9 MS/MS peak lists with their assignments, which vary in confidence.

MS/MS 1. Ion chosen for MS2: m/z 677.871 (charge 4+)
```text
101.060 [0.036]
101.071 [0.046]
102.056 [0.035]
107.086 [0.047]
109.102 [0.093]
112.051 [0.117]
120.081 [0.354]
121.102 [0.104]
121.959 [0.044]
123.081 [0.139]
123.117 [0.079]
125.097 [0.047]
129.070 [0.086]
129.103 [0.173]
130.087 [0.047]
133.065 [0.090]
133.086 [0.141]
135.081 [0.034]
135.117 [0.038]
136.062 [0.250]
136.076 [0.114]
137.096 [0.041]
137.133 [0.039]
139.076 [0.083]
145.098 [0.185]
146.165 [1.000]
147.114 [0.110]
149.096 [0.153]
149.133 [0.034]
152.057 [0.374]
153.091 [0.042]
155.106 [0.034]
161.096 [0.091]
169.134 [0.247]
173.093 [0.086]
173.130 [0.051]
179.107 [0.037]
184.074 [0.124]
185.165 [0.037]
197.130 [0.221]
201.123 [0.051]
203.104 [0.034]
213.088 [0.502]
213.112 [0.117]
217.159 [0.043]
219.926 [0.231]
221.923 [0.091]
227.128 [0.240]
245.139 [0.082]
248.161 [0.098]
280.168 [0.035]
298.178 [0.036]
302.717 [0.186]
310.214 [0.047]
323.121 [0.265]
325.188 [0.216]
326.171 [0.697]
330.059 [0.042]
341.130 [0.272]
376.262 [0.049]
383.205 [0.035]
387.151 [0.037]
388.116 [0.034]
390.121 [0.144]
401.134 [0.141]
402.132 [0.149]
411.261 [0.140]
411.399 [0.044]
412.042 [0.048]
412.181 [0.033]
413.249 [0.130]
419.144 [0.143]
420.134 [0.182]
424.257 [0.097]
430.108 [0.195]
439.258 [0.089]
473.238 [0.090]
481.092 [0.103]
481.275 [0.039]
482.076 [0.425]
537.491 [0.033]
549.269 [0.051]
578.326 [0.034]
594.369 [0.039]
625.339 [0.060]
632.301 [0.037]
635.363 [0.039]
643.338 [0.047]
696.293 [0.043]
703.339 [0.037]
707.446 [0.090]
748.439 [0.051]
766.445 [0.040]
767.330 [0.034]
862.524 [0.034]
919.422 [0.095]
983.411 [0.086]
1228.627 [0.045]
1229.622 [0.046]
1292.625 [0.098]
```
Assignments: 147.114: y1 +K, 248.161: y2 +T, 549.269: y4 +WD, 696.293: y5 +M(+15.99), 767.330: y6 +A, 983.411: y8 +SE, 1292.625: y11 +PVI, 173.093: b2 +TA, 766.445: b8, 129.103: y1-H2O, 130.087: y1-NH3, 632.301: y5-CH4SO, 703.339: y6-CH4SO, 919.422: y8-CH4SO, 1228.627: y11-CH4SO, 578.326: b6-H2O, 635.363: b7-H2O, 748.439: b8-H2O, 145.098: a2, 101.071: imm. Q, 102.056: imm. E, 1229.622: y11-CH4SO iso1
Candidates, best first:
* TAPVQVGLLVPDLIPVISEAM(+15.99)WDTK: strong, 90%
Calculated mass: 2707.4506 Da | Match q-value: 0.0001 | Taxon: Neurospora crassa

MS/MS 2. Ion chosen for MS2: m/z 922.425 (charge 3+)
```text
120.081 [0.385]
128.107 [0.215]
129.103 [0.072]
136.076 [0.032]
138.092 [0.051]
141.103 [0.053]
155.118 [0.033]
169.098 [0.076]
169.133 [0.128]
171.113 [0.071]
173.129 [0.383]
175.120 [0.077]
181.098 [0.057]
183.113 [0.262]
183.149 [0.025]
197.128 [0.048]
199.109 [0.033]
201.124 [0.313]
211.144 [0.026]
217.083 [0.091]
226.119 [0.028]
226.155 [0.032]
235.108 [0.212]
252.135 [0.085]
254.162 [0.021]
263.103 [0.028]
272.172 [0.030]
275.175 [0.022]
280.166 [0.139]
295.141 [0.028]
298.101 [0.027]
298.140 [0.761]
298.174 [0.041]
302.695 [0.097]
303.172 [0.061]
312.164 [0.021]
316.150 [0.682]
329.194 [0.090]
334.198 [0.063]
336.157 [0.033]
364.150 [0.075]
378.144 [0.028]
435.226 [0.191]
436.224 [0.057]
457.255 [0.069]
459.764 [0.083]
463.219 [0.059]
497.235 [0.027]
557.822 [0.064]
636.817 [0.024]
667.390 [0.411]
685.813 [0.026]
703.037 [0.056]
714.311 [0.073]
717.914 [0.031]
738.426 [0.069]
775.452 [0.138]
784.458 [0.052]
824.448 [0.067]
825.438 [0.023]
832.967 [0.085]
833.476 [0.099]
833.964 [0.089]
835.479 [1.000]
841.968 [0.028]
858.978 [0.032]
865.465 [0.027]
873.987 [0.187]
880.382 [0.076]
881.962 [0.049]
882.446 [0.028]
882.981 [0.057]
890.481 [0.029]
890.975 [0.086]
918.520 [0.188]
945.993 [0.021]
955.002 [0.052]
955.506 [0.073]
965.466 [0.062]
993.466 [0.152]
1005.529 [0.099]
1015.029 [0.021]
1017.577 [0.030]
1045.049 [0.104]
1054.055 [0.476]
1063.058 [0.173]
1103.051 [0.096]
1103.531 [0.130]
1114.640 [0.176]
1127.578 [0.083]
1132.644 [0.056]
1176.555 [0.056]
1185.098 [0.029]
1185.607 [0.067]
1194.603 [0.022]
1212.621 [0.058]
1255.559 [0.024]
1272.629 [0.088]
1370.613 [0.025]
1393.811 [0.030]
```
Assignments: 175.120: y1 +R, 272.172: y2 +P, 329.194: y3 +G, 457.255: y4 +Q, 667.390: y6 +PI, 334.198: y6(2+), 738.426: y7 +A, 835.479: y8 +P, 1212.621: y11 +PVT(+79.97), 201.124: b2 +VT, 316.150: b3 +D, 463.219: b4 +F, 254.162: y2-H2O, 312.164: y3-NH3, 918.520: y9-H3PO4, 459.764: y9-H3PO4(2+), 1017.577: y10-H3PO4, 1114.640: y11-H3PO4, 1194.603: y11-H2O, 557.822: y11-H3PO4(2+), 784.458: y15-H3PO4(2+), 824.448: y15-H2O(2+), 841.968: y16-H3PO4(2+), 881.962: y16-H2O(2+), 882.446: y16-NH3(2+), 1103.051: y20-H3PO4(2+), 183.113: b2-H2O, 298.140: b3-H2O, 1255.559: b11-H3PO4, 173.129: a2, 435.226: a4, 141.103: int(PA-CO), 169.098: int(PA), 169.133: int(PV-CO), 183.149: int(LP-CO), 197.128: int(PV), 211.144: int(LP), 217.083: int(TD), 235.108: int(DF-CO), 263.103: int(DF), 280.166: int(PSL-H2O), 298.174: int(PSL), 364.150: int(TDF), 378.144: int(PVT(+79.97)), 120.081: imm. F
Candidates, best first:
* VTDFPT(+79.97)EDDRPSLPVT(+79.97)PAPIQGPR: moderate, 80%
* VTDFPTEDDRPS(+79.97)LPVT(+79.97)PAPIQGPR: very weak, 20%
Taxon: Neurospora crassa

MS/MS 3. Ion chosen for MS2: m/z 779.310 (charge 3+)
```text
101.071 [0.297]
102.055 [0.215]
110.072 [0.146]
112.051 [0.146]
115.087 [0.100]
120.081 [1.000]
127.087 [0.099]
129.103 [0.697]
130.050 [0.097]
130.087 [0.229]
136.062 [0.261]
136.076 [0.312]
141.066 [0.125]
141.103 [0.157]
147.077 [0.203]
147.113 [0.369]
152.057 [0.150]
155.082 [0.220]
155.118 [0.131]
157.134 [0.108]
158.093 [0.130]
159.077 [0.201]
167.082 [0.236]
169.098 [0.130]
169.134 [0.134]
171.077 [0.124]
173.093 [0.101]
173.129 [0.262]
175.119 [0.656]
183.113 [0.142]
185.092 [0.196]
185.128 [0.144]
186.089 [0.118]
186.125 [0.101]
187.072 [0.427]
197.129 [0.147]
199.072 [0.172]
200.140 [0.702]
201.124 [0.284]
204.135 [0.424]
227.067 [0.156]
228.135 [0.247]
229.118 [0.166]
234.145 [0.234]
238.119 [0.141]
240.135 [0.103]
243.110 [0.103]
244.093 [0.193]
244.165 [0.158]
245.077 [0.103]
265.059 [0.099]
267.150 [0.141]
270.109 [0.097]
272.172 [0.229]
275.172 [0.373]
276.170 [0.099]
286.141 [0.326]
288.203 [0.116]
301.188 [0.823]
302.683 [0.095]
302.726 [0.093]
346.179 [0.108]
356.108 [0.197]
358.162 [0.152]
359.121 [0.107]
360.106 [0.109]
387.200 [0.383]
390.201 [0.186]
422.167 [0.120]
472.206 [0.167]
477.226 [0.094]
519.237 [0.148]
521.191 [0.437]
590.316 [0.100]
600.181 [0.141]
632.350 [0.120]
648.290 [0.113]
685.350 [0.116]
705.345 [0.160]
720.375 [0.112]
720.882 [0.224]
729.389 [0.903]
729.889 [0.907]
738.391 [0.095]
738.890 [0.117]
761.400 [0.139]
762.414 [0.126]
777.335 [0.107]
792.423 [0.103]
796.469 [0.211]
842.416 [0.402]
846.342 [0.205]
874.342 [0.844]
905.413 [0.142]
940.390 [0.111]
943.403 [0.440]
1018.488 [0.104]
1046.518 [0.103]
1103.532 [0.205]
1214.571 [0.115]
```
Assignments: 147.113: y1 +K, 204.135: y2 +G, 275.172: y3 +A, 390.201: y4 +D, 519.237: y5 +E, 648.290: y6 +E, 777.335: y7 +E, 521.191: y9(2+) +PS(+79.97), 187.072: b2 +GE, 286.141: b3 +V, 129.103: y1-H2O, 130.087: y1-NH3, 186.125: y2-H2O, 846.342: y8-H3PO4, 943.403: y9-H3PO4, 472.206: y9-H3PO4(2+), 159.077: a2, 244.093: int(DAG), 358.162: int(DEI), 359.121: int(DQD), 360.106: int(DDE), 101.071: imm. Q, 102.055: imm. E, 120.081: imm. F
Candidates, best first:
* GEVFFDQDDEIPS(+79.97)EEEDAGK: very strong, 99%
Calculated mass: 2334.9053 Da | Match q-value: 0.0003 | Taxon: Neurospora crassa

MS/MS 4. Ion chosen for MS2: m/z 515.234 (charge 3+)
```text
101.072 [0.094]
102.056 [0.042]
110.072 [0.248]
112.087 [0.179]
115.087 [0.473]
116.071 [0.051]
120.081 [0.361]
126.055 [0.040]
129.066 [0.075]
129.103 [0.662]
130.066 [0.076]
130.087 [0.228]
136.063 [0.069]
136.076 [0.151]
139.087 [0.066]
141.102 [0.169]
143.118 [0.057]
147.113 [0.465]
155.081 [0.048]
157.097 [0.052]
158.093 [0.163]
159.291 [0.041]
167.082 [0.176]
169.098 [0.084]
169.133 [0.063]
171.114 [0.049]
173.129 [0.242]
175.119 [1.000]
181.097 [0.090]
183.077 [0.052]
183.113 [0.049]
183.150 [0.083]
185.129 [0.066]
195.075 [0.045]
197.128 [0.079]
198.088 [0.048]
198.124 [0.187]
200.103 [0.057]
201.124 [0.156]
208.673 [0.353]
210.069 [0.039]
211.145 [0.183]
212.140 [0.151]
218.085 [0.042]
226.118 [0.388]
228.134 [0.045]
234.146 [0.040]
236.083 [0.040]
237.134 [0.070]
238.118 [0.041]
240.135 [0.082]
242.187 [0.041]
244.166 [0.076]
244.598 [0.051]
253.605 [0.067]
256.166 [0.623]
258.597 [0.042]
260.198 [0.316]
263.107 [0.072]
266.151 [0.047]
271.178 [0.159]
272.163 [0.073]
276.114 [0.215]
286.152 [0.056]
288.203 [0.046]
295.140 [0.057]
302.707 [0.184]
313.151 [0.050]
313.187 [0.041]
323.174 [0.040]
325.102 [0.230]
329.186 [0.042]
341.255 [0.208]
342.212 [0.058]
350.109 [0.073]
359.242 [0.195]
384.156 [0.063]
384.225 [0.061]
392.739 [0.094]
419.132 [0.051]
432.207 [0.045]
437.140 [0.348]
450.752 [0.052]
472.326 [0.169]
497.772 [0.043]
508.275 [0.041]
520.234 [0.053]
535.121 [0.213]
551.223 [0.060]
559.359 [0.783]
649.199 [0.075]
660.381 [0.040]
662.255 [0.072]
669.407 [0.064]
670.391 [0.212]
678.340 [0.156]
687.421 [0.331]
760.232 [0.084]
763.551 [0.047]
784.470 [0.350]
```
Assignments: 175.119: y1 +R, 288.203: y2 +I, 359.242: y3 +A, 472.326: y4 +L, 559.359: y5 +S, 687.421: y6 +Q, 784.470: y7 +P, 392.739: y7(2+), 535.121: b4, 760.232: b6 +PQ, 158.093: y1-NH3, 271.178: y2-NH3, 342.212: y3-NH3, 669.407: y6-H2O, 670.391: y6-NH3, 384.225: y7-NH3(2+), 350.109: b3-H2O, 437.140: b4-H3PO4, 662.255: b6-H3PO4, 272.163: int(SLA), 295.140: int(PQS-H2O), 313.151: int(PQS), 323.174: int(PQP), 329.186: int(QSL), 101.072: imm. Q, 110.072: imm. H, 112.087: imm. R-NH3
Candidates, best first:
* DDHS(+79.97)PQPQSLAIR: very strong, 99%
Calculated mass: 1542.6828 Da | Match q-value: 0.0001 | Taxon: Neurospora crassa

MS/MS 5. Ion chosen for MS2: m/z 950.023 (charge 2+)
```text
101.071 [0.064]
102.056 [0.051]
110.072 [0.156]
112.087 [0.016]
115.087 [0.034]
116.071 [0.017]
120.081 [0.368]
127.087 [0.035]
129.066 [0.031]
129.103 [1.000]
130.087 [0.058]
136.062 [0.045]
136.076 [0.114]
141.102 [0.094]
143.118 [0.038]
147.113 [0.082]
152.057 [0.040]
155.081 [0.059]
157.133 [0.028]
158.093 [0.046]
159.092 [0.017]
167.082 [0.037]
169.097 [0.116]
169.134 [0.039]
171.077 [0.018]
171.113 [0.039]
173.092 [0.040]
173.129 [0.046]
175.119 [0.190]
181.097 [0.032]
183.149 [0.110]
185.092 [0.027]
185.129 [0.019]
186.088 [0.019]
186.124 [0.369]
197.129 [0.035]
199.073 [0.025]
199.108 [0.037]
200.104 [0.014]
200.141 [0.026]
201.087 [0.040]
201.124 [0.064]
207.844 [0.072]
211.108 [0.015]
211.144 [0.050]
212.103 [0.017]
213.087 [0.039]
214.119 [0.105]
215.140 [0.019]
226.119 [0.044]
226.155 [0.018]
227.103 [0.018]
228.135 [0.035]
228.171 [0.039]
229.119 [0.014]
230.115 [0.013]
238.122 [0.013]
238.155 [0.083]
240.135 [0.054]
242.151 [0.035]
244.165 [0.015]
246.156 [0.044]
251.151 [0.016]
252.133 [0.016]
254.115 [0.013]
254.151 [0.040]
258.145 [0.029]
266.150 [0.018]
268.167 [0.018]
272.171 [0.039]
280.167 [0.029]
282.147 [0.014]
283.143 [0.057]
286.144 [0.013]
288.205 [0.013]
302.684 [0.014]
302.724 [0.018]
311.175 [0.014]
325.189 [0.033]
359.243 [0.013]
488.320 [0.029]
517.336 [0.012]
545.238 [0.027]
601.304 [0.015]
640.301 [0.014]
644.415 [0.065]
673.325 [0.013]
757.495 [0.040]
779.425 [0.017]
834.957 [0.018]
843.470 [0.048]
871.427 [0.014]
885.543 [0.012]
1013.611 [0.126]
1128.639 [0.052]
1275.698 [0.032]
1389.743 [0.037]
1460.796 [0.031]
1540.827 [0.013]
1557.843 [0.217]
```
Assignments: 175.119: y1 +R, 488.320: y4 +TIV, 644.415: y6 +GV, 757.495: y7 +L, 1013.611: y9 +QQ, 1128.639: y10 +D, 1275.698: y11 +F, 1389.743: y12 +N, 1460.796: y13 +A, 1557.843: y14 +P, 779.425: y14(2+), 843.470: y15(2+) +K, 214.119: b2 +NV, 158.093: y1-NH3, 1540.827: y14-NH3, 834.957: y15-NH3(2+), 325.189: b3-NH3, 186.124: a2, 240.135: int(GVT-H2O), 258.145: int(GVT), 283.143: int(PAN), 545.238: int(PANFD), 101.071: imm. Q, 112.087: imm. R-NH3, 120.081: imm. F
Candidates, best first:
* NVKPANFDQQLGVTIVR: very strong, 99%
Calculated mass: 1898.0374 Da | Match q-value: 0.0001 | Taxon: Neurospora crassa

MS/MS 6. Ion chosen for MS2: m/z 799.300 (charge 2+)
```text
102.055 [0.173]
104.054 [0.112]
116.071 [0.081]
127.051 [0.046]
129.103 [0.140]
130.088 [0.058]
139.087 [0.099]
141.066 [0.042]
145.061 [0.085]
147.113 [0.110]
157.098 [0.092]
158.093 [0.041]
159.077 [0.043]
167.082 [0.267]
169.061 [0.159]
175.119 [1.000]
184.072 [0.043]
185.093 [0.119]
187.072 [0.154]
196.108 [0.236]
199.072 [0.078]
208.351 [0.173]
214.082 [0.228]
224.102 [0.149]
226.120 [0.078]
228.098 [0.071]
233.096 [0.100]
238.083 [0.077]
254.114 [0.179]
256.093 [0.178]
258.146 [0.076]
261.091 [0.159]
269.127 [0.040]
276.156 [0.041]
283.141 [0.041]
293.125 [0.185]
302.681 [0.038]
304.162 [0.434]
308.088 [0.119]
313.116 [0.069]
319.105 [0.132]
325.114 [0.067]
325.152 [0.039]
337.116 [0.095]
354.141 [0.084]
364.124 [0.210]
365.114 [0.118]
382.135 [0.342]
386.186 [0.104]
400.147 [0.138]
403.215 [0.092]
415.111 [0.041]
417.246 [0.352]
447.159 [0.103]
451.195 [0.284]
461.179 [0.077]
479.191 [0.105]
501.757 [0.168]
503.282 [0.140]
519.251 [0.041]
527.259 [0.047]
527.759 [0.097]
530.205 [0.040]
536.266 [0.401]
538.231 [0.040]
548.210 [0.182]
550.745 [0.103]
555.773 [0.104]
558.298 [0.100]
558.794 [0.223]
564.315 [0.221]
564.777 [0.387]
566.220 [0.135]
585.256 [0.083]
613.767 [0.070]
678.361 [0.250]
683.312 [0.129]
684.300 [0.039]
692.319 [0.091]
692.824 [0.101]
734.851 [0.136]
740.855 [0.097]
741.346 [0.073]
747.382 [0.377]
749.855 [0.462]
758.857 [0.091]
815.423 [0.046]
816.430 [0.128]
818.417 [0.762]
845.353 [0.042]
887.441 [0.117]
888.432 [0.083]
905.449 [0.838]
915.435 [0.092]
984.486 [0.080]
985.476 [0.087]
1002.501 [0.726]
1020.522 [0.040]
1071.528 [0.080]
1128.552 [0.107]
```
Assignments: 175.119: y1 +R, 304.162: y2 +E, 417.246: y3 +L, 564.315: y4 +F, 678.361: y5 +N, 845.353: y6 +S(+79.97), 550.745: y9(2+) +PSA, 187.072: b2 +EG, 158.093: y1-NH3, 747.382: y6-H3PO4, 818.417: y7-H3PO4, 905.449: y8-H3PO4, 1002.501: y9-H3PO4, 501.757: y9-H3PO4(2+), 585.256: y10-H3PO4(2+), 613.767: y11-H3PO4(2+), 169.061: b2-H2O, 256.093: b3-H2O, 313.116: b4-H2O, 400.147: b5-H3PO4, 102.055: a1, 159.077: a2, 127.051: int(GS-H2O), 145.061: int(GS), 157.098: int(PS-CO), 167.082: int(PS-H2O), 185.093: int(PS)
Candidates, best first:
* EGSGS(+79.97)PSAS(+79.97)NFLER: very strong, 98%
Calculated mass: 1596.5858 Da | Taxon: Neurospora crassa

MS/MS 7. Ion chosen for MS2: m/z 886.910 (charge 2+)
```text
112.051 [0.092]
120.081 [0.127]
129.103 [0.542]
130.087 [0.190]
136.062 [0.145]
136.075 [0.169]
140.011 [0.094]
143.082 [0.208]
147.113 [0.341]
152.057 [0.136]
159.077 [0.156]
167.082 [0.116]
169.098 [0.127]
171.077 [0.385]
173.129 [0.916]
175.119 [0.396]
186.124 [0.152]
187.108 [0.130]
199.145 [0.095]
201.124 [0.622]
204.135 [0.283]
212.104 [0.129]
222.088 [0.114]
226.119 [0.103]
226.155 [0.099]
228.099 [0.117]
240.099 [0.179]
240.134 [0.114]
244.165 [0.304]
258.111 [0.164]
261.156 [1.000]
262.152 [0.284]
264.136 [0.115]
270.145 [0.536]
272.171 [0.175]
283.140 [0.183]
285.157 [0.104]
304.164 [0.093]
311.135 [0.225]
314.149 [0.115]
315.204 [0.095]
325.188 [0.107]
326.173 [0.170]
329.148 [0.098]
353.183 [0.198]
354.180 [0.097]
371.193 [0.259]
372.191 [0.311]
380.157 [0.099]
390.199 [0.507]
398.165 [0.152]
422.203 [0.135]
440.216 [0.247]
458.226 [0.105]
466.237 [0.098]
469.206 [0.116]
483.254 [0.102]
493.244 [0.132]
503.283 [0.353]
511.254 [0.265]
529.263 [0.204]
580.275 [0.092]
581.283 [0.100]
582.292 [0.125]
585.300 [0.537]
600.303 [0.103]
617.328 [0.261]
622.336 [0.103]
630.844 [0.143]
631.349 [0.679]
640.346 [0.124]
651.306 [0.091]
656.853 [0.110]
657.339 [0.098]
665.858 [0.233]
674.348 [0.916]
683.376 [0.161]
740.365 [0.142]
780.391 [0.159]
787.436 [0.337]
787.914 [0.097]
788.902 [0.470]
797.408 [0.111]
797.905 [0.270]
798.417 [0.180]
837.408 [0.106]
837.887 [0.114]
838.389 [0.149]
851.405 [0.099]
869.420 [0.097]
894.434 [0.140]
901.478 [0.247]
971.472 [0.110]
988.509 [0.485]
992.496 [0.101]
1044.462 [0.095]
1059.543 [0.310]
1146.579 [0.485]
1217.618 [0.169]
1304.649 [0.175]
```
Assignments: 147.113: y1 +K, 204.135: y2 +G, 261.156: y3 +G, 390.199: y4 +E, 503.283: y5 +L, 617.328: y6 +N, 674.348: y7 +G, 787.436: y8 +L, 901.478: y9 +N, 988.509: y10 +S, 1059.543: y11 +A, 1146.579: y12 +S, 1217.618: y13 +A, 1304.649: y14 +S, 201.124: b2 +SL, 129.103: y1-H2O, 130.087: y1-NH3, 186.124: y2-H2O, 187.108: y2-NH3, 372.191: y4-H2O, 600.303: y6-NH3, 270.145: b3-H3PO4, 371.193: b4-H3PO4, 458.226: b5-H3PO4, 529.263: b6-H3PO4, 173.129: a2, 159.077: int(SA), 285.157: int(NLG)
Candidates, best first:
* SLS(+79.97)TSASASNLGNLEGGK: moderate, 80%
* SLST(+79.97)SASASNLGNLEGGK: very weak, 15%
Taxon: Neurospora crassa

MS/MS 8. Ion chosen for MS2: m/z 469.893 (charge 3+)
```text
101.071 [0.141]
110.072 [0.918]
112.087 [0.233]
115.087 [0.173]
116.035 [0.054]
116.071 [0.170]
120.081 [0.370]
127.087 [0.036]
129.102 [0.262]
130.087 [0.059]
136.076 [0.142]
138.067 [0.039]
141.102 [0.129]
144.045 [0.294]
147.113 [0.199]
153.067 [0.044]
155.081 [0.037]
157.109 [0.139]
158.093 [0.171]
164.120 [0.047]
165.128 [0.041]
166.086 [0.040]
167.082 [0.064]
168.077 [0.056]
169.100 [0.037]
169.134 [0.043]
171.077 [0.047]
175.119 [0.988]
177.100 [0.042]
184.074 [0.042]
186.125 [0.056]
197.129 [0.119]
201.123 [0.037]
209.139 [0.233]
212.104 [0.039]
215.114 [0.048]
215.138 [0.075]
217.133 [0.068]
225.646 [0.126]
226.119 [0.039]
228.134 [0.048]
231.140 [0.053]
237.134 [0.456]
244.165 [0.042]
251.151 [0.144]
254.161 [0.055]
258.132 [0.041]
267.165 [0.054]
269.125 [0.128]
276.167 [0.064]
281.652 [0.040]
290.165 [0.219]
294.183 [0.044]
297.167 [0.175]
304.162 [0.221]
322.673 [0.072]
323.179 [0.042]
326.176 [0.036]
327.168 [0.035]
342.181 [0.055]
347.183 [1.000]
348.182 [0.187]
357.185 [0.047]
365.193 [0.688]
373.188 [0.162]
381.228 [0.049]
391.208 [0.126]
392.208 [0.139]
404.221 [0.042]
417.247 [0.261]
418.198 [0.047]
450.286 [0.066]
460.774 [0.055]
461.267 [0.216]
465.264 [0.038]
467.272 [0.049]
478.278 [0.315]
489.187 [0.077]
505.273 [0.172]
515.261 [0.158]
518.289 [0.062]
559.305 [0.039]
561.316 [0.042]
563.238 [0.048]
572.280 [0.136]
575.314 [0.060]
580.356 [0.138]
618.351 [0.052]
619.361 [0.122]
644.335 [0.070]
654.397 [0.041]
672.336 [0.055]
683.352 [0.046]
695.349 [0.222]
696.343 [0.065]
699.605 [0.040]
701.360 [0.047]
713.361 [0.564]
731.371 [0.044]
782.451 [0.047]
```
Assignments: 175.119: y1 +R, 304.162: y2 +E, 417.247: y3 +L, 518.289: y4 +T, 575.314: y5 +G, 237.134: b2 +HV, 365.193: b3 +Q, 478.278: b4 +I, 290.165: b5(2+) +T, 157.109: y1-H2O, 158.093: y1-NH3, 644.335: y6-H3PO4, 322.673: y6-H3PO4(2+), 731.371: y7-H3PO4, 347.183: b3-H2O, 561.316: b5-H2O, 281.652: b5-NH3(2+), 209.139: a2, 197.129: int(IT-H2O), 215.138: int(IT), 228.134: int(VQ), 101.071: imm. Q, 110.072: imm. H, 112.087: imm. R-NH3
Candidates, best first:
* HVQITSS(+79.97)GTLER: moderate, 80%
* HVQITS(+79.97)SGTLER: very weak, 20%
Taxon: Neurospora crassa

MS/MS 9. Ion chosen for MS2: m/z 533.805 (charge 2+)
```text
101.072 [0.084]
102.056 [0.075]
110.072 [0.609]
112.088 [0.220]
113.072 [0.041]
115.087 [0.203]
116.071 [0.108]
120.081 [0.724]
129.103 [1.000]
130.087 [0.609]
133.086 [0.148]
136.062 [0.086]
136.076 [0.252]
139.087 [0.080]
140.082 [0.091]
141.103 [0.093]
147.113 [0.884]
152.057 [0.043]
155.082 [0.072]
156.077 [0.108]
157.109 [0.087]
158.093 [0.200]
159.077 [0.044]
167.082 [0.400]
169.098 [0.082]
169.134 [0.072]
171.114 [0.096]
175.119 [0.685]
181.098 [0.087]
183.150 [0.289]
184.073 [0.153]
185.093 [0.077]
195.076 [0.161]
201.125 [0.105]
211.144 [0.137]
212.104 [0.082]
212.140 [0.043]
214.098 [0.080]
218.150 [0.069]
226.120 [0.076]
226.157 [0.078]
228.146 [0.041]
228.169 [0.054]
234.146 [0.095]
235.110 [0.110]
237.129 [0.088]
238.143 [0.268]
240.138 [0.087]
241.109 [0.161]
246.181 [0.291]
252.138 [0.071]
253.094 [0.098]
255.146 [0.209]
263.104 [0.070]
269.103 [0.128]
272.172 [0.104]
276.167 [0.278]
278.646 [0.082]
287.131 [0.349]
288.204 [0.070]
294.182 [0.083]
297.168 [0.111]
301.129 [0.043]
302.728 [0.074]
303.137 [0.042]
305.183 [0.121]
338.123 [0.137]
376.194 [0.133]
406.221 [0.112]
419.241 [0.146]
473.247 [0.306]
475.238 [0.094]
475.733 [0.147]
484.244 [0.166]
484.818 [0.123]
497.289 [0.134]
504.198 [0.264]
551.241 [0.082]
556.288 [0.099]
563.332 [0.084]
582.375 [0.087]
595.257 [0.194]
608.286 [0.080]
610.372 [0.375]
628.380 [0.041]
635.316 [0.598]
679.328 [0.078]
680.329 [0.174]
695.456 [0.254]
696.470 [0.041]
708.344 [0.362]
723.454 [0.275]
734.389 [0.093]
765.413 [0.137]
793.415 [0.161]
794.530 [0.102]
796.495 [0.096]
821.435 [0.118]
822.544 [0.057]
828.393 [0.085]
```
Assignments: 147.113: y1 +K, 246.181: y2 +V, 228.146: b2 +RA, 595.257: b5 +S(+79.97)TV, 708.344: b6 +L, 821.435: b7 +I, 129.103: y1-H2O, 130.087: y1-NH3, 228.169: y2-H2O, 297.168: b3-H3PO4, 497.289: b5-H3PO4, 610.372: b6-H3PO4, 723.454: b7-H3PO4, 484.818: p-H3PO4(2+), 112.088: imm. R-NH3
Candidates, best first:
* RAS(+79.97)TVLIVK: moderate, 75%
* RAST(+79.97)VLIVK: very weak, 20%
Taxon: Neurospora crassa

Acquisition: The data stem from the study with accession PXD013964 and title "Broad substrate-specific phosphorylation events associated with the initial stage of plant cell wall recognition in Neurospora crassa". Taxonomy: Neurospora crassa. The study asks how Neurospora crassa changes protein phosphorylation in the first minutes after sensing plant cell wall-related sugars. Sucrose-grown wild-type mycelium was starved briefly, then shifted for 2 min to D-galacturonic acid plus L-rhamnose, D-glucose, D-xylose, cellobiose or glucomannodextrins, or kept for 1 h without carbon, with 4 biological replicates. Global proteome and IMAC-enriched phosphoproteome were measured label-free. The digestion used trypsin. Which instrument? Q Exactive.